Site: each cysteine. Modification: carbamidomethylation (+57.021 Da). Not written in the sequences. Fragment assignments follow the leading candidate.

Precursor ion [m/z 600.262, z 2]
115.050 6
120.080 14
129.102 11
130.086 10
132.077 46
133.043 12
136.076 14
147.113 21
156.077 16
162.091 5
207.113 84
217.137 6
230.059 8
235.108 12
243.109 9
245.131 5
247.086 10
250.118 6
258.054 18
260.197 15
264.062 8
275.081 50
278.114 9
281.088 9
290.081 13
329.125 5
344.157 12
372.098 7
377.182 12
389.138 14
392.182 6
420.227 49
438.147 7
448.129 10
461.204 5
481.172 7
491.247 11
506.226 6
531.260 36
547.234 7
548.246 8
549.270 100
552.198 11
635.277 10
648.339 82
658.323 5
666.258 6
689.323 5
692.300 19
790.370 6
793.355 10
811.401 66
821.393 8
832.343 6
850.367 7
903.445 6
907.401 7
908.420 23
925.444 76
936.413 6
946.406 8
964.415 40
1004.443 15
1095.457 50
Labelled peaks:
  129.102 y1-H2O
  130.086 y1-NH3
  133.043 imm C(cam)
  136.076 imm Y
  147.113 y1
  247.086 a2
  250.118 internal NY-CO
  258.054 b2-NH3
  260.197 y2
  275.081 b2
  278.114 internal NY
  290.081 internal EC
  372.098 b3-NH3
  377.182 internal NYV
  392.182 internal YVE
  420.227 y3
  438.147 internal CNY
  506.226 internal NYVE
  531.260 y4-H2O
  549.270 y4
  648.339 y5
  811.401 y6
  908.420 y7-NH3
  925.444 y7
Top candidate: NCNYVECIK - 0.99
Theoretical neutral mass: 1198.5111 Da | Explained intensity: 55% | Cleavages seen: 7 of 8 | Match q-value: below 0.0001

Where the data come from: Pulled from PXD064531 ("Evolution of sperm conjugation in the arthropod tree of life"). Sample details: organism: Cuerna striata; material: spermatostyles (pooled from several males); extract: SDS-PAGE gel slice, in-gel tryptic digest; fraction: gel slice 4. Peptides were generated by digestion with trypsin. Instrument used: Orbitrap Fusion Lumos.